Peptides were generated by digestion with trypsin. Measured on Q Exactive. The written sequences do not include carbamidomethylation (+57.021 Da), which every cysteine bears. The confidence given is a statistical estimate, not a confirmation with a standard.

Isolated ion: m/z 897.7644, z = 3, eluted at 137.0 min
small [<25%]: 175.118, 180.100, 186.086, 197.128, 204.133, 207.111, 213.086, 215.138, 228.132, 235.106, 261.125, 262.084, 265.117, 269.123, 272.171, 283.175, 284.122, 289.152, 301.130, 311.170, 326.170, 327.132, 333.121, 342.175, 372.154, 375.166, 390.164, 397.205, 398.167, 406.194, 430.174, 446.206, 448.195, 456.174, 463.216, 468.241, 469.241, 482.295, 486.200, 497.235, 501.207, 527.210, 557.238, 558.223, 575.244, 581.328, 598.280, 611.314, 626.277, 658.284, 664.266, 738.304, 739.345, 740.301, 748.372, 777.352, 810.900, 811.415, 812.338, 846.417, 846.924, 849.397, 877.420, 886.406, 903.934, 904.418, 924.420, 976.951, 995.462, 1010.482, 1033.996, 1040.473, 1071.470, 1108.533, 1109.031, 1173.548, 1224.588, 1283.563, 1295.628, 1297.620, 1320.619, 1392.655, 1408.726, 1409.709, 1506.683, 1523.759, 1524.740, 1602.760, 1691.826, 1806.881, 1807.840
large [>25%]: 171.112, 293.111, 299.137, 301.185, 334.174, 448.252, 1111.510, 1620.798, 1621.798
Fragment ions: y2+ +GK 204.133; y3+ +P 301.185; y4+ +F 448.252; y5+ +Y 611.314; y6+ +H 748.372; y7+ +E 877.420; y8+ +Y 1040.473; y9+ +A 1111.510; y10+ +L 1224.588; y11+ +A 1295.628; y12+ +L 1408.726; y13+ +D 1523.759; y14+ +P 1620.798; y14++ 810.900; y15+ +A 1691.826; y15++ 846.417; y17++ +M[+15.9949]N 976.951; b2+ +VA 171.112; b3+ +Y 334.174; b4+ +Y 497.235; b5+ +E 626.277; b7+ +LM[+15.9949] 886.406; b9+ +NA 1071.470; b11+ +PD 1283.563; y3-H2O+ 283.175; a4+ 469.241; a5+ 598.280; internal APD 284.122; internal PDL 326.170; internal M[+15.9949]NA 333.121; internal ELM[+15.9949]-H2O 372.154; internal LM[+15.9949]N 375.166; internal ELM[+15.9949] 390.164; internal APDL 397.205; internal AYY 398.167; internal YEL 406.194; internal M[+15.9949]NAP 430.174; internal LM[+15.9949]NA 446.206; internal HYF 448.195; internal YYE 456.174; internal AYEH 501.207; internal AYYE 527.210; internal PDLALA 581.328; y15++ iso1 846.924; y14+ iso1 1621.798
Match: VAYYELM[+15.9949]NAPDLALAYEHYFPGK
Conf.: 99%
Molecular formula: C127H179N27O36S; Theoretical neutral mass: 2690.2727 Da; Matched intensity: 60%; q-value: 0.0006; Order not fixed by the main ion series: V1-A2, G22-K23